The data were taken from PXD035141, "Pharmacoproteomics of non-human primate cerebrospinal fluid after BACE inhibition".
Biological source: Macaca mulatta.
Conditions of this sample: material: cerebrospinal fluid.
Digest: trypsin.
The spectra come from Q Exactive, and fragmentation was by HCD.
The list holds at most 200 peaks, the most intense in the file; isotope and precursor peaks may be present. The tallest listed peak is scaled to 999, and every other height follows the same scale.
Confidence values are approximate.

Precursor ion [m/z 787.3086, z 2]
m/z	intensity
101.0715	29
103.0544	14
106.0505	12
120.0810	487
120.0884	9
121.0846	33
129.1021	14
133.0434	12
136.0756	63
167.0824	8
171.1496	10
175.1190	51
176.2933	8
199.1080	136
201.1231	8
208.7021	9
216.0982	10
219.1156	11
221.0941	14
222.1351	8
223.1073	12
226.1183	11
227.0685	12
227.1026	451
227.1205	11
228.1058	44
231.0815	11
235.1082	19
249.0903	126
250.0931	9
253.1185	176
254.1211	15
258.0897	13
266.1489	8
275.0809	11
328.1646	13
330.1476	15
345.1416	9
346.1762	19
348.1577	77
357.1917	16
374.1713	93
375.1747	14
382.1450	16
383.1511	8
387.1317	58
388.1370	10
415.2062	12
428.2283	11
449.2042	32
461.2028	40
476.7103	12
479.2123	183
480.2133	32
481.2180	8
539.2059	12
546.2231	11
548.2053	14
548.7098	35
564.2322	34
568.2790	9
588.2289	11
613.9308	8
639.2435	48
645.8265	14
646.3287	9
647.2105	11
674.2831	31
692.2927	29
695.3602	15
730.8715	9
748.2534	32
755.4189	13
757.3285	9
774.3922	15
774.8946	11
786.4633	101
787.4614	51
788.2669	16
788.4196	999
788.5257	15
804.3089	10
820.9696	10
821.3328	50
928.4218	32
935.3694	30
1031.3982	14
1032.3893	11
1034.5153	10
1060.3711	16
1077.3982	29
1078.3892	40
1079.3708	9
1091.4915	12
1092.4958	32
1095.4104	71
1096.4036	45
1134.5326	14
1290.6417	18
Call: M[Oxidation]TVTDQENC[Carbamidomethyl]PEFS
Assignment confidence: near certain
Modifications: oxidation on M1 and carbamidomethylation on C9 | Chemical formula: C63H96N16O27S2 | Theoretical neutral mass: 1572.6072 Da | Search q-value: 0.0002 | From protein: Apolipoprotein D (APOD, F7FST1) | Location: 177-189 | Organism: Macaca mulatta | Measured neutral mass: 1572.603 Da
Annotated peaks:
mz,ion
101.0715,Q immonium
106.0505,y1
120.0810,F immonium
121.0846,F immonium isotope
133.0434,C(cam) immonium
199.1080,int PE-CO
201.1231,int TV
221.0941,a2
227.1026,int PE
228.1058,int PE isotope
231.0815,b2-H2O
235.1082,y2-H2O
249.0903,b2
250.0931,b2 isotope
253.1185,y2
254.1211,y2 isotope
258.0897,int C[Carbamidomethyl]P
275.0809,int NC[Carbamidomethyl]
330.1476,b3-H2O
345.1416,int TDQ
348.1577,b3
374.1713,int PEF
375.1747,int PEF isotope
387.1317,int C[Carbamidomethyl]PE
388.1370,int C[Carbamidomethyl]PE isotope
449.2042,b4
461.2028,y4-H2O
479.2123,y4
480.2133,y4 isotope
481.2180,y4 2nd isotope
546.2231,b5-H2O
564.2322,b5
639.2435,y5
674.2831,b6-H2O
692.2927,b6
804.3089,b7-NH3
821.3328,b7
935.3694,b8
1077.3982,b9-H2O
1078.3892,b9-NH3
1095.4104,b9